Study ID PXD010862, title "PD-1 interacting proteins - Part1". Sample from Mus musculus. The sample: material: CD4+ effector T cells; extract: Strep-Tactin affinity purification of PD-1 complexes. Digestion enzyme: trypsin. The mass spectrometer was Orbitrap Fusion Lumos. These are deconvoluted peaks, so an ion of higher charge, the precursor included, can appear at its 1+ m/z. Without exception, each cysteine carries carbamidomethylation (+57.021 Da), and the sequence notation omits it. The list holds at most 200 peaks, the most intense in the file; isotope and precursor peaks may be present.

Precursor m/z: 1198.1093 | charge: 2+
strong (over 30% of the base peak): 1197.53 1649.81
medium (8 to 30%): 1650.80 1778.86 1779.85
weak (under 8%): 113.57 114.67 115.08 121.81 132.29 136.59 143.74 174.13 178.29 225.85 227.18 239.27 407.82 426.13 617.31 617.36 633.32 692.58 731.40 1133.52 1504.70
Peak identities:
ion	m/z
y6	731.40
y15	1649.81
y16	1778.86
b2	227.18
b5	617.36
y15 M+1	1650.80
Leading candidate: LIVYQEPTDGNSFSLSQEVLR
Confidence: 60%
Close rivals: nothing close
Precursor neutral mass: 2394.204 Da